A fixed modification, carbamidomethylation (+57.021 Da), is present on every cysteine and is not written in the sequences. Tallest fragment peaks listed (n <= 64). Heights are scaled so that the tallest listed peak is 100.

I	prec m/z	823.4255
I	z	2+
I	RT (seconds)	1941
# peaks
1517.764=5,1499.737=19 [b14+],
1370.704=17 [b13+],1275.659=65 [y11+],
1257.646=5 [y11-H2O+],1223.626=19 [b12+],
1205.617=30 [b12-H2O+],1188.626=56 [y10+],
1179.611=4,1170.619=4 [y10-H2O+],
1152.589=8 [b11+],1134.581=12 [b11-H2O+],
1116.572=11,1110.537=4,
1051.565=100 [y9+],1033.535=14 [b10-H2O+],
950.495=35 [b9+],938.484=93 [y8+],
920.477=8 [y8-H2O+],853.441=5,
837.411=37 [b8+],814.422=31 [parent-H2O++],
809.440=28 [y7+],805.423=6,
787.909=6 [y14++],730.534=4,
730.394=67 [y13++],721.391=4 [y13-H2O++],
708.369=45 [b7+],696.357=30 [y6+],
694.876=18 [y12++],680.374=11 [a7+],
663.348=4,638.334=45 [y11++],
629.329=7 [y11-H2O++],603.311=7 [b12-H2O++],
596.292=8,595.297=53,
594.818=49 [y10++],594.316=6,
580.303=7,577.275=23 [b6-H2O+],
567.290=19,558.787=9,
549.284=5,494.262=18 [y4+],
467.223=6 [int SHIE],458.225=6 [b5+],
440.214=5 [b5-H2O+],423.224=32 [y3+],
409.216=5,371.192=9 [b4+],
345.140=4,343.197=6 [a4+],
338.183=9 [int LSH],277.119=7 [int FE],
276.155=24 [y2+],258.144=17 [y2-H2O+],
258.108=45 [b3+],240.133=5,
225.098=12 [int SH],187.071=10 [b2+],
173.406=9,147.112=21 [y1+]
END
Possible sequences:
1) ADALSHIEITTAFEK - very strong, 99%
Modifications: none; Calculated mass: 1644.8359 Da; Bond coverage: 13 of 14; Protein match: 3-hydroxybutyryl-CoA dehydrogenase (fadB21, A0A0D8FYK9); Position in protein: 64-78; Protein's organism: Ferrimicrobium acidiphilum; Neutral mass: 1644.836 Da; Order not shown by the fragments: none

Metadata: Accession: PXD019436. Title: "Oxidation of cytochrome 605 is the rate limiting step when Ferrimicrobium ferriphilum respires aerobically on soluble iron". The sample was prepared from Ferrimicrobium acidiphilum DSM 19497. Experimental condition: strain: DSM 19497; material: cells. Proteins were digested with trypsin. Recorded with HCD fragmentation (instrument: Orbitrap Fusion).